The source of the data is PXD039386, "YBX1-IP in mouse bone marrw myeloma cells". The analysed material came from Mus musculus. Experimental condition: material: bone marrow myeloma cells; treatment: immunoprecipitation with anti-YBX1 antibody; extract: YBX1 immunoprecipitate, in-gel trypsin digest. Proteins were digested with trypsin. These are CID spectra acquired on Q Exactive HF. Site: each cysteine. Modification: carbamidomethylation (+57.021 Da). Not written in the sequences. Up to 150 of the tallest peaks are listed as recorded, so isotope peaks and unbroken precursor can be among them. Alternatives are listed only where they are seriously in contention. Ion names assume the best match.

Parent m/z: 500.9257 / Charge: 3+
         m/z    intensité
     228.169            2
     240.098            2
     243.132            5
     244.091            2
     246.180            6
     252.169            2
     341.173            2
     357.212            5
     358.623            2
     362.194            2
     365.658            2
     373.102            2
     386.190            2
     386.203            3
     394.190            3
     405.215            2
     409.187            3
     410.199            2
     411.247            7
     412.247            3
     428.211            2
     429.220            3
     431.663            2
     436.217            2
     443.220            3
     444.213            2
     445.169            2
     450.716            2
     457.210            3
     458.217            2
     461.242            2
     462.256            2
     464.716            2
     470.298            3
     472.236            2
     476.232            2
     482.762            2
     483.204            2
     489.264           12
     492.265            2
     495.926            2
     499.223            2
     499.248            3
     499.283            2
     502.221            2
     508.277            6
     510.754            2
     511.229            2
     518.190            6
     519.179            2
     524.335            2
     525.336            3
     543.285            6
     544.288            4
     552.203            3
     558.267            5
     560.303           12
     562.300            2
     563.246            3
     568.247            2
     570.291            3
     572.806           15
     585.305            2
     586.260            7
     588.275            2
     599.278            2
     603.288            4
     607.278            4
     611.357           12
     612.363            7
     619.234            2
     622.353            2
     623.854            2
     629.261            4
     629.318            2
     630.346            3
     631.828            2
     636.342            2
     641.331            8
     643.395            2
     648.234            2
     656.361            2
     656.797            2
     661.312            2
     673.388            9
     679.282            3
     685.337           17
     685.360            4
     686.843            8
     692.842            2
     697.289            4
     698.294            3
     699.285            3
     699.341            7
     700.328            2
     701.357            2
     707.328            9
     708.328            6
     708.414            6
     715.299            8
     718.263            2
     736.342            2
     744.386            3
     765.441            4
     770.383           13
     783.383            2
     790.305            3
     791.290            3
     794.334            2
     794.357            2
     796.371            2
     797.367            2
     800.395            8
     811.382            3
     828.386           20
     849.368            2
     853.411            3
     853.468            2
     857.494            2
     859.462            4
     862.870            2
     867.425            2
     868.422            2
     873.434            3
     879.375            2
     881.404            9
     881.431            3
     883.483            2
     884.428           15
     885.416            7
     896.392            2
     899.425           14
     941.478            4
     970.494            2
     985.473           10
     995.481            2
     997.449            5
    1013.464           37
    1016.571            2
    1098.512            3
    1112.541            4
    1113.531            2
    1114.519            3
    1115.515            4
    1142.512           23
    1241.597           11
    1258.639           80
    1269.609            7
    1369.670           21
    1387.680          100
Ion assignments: 246.180 (y2 +VK), 489.264 (y4 +NE), 560.303 (y5 +A), 673.388 (y6 +L), 859.462 (y8 +GE), 508.277 (y9^2+ +R), 572.806 (y10^2+ +E), 1258.639 (y11 +N), 1387.680 (y12 +E), 243.132 (b2 +LE), 699.341 (b6), 828.386 (b7 +E), 941.478 (b8 +L), 228.169 (y2-H2O), 357.212 (y3-H2O), 472.236 (y4-NH3), 543.285 (y5-NH3), 656.361 (y6-NH3), 499.283 (y9-H2O^2+), 1241.597 (y11-NH3), 1369.670 (y12-H2O), 685.337 (y12-H2O^2+), 341.173 (b6-H2O^2+), 995.481 (b9-NH3), 800.395 (a7), 244.091 (int. EN), 428.211 (int. ELAN), 544.288 (y5-NH3 iso1)
Ranking:
#1 LENERGELANEVK (secure, 99%)
Molecular formula: C62H105N19O24
Monoisotopic mass: 1499.7580 Da
Precursor mass error: -1.8 ppm
Share of listed intensity explained: 44%
Bonds covered: 10 of 12
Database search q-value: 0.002
Organism: Mus musculus
Peptide ends: one end was not made by the enzyme
Order taken from the database: N10-E11, V12-K13